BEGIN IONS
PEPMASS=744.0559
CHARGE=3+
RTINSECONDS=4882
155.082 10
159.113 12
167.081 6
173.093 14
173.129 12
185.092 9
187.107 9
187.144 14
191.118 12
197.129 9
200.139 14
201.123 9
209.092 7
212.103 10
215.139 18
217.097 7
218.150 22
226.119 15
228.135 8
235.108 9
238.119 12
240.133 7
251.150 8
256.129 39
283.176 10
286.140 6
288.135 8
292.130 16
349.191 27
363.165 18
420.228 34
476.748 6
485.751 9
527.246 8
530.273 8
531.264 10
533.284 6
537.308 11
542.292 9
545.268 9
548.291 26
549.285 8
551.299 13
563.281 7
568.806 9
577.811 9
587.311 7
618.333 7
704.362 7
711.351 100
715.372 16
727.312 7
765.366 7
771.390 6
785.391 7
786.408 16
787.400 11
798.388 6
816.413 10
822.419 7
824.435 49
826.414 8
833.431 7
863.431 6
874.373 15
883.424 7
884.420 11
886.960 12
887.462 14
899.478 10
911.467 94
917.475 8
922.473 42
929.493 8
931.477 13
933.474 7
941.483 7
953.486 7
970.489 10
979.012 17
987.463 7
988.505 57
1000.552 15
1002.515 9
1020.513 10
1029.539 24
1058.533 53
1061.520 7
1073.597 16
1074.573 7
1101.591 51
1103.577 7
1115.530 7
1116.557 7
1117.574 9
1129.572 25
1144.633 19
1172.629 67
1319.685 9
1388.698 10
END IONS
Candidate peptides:
1. ATTLAERSTGLAFSLYQAMAK (prob. 0.99)
Calculated mass: 2229.1464 Da
Mass error: -0.2 ppm
Matched intensity: 66%
Bond coverage: 15 of 20
Source protein: Serpin H1 (Serpinh1, P19324)
Residues: 39-59
Precursor neutral mass: 2229.146 Da
Peak identities: 711.351 = y6, 911.467 = y8, 1172.629 = b12, 988.505 = b10, 1058.533 = y9, 1101.591 = b11, 824.435 = y7, 922.473 = y17++, 256.129 = b3-H2O, 420.228 = y4, 349.191 = y3, 548.291 = y5, 1129.572 = y10, 1029.539 = y19++, 218.150 = y2, 1144.633 = a12, 215.139 = internal-TL, 363.165 = internal-YQA, 979.012 = y18++, 292.130 = internal-YQ, 1073.597 = a11, 887.462 = y16++ isotope, 200.139 = y2-H2O, 187.144 = internal-TL-CO, 173.093 = b2, 931.477 = b9, 551.299 = b11++, 886.960 = y16++, 970.489 = b10-H2O, 155.082 = b2-H2O, 531.264 = y5-NH3, 201.123 = y2-NH3, 235.108 = internal-FS, 542.292 = b11-H2O++, 197.129 = internal-TL-H2O, 577.811 = b12-H2O++, 485.751 = b10-H2O++, 217.097 = internal-FS-H2O, 833.431 = b16-NH3++, 941.483 = b18++

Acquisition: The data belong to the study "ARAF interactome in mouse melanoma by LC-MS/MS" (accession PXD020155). organism=Mus musculus. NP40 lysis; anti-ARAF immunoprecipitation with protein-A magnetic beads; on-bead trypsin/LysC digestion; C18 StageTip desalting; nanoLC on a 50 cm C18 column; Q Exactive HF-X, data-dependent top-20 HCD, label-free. Sample details: strain: NRAS-mutated mouse melanoma cells; material: cultured melanoma cells; medium: HAM F-12 with 10% fetal bovine serum; extract: anti-ARAF immunoprecipitation, on-bead tryptic digest. The protein sample was treated with trypsin for digestion. For these measurements the instrument was Q Exactive HF-X and fragmentation was done by HCD.